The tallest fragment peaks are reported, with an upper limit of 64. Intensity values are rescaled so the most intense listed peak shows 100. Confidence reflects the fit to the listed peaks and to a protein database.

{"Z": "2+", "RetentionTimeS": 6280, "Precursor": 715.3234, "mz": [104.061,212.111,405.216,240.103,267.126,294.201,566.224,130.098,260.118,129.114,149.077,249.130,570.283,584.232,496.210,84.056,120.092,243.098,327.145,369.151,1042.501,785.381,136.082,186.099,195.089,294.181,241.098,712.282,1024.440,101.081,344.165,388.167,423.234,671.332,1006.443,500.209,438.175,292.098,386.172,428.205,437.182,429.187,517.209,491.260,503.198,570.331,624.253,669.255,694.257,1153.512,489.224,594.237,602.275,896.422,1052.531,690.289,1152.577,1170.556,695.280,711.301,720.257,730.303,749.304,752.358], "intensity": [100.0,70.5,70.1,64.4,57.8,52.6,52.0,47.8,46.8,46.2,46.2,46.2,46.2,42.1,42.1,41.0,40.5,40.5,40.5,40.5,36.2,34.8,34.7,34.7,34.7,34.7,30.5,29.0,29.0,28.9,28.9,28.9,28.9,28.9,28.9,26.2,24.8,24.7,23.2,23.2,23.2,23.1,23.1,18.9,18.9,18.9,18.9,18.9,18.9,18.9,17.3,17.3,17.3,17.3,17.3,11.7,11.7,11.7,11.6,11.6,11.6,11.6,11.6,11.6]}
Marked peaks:
ion	m/z
y2 +FK	294.181
y4 +FE	570.283
y5 +T	671.332
y6 +N	785.381
y8 +EQ	1042.501
y9 +Q	1170.556
b3 +MQQ	388.167
b4 +E	517.209
y3-H2O	405.216
y7-NH3	896.422
y9-NH3	1153.512
Ranking:
1. MQQEQNTFEFK (confidence 0.99)
Chemical formula: C62H92N16O21S | Error: -1.5 ppm | Residues the ladder does not order: M1-Q2, F8-E9, F10-K11

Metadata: The sample: organism: Helicobacter pylori. Enzyme used for proteolysis: trypsin.